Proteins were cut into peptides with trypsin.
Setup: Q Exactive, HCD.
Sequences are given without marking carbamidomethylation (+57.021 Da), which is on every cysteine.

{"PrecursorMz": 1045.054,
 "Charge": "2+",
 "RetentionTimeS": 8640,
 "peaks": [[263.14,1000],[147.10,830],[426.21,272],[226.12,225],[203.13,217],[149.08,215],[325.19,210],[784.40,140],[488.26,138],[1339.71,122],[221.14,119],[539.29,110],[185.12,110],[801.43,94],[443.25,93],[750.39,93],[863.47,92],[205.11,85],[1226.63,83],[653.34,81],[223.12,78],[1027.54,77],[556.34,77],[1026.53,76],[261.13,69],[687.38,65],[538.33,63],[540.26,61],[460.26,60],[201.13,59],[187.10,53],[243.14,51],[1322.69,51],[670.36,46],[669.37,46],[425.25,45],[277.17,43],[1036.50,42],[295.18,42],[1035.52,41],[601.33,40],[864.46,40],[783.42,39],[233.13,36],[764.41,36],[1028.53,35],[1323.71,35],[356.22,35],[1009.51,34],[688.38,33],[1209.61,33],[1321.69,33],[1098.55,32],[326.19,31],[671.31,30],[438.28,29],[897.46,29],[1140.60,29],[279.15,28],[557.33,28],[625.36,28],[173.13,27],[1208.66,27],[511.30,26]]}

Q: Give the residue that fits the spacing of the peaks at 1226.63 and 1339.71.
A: Subtraction gives 113.08, which matches the residue mass of leucine or isoleucine (L/I) (113.08).

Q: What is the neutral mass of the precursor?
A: 2088.093 Da, from (m/z − 1.00728) × 2.

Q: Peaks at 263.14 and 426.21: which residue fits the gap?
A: The distance between the peaks is 163.07, which fits the residue mass of tyrosine (Y), 163.06.

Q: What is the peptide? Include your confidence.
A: TVLELMNPEAQLPQVYPF
Confidence: firm

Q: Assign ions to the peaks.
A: y2 = 263.14, y3 = 426.21, int(PQ) = 226.12, int(PQV) = 325.19, b7-NH3 = 784.40, int(PQVY) = 488.26, b12 = 1339.71, int(PEAQL) = 539.29, b7 = 801.43, b4 = 443.25, y6 = 750.39, y7 = 863.47, b11 = 1226.63, y5 = 653.34, b9 = 1027.54, b5 = 556.34, int(YP) = 261.13, b6 = 687.38, b5-H2O = 538.33, b2 = 201.13, int(LE) = 243.14, b12-NH3 = 1322.69, b6-H2O = 669.37, b4-H2O = 425.25, b7-H2O = 783.42, int(YP-CO) = 233.13, int(LEL) = 356.22, b9-H2O = 1009.51, b11-NH3 = 1209.61, b12-H2O = 1321.69, b10 = 1098.55, int(LPQV) = 438.28, a2 = 173.13

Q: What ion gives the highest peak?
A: m/z 263.14 is due to y2, that is, the last 2 residues (PF), charge 1+.

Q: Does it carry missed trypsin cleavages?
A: Missed sites: 0.

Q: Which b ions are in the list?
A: b2, b4, b5, b6, b7, b9, b10, b11 and b12.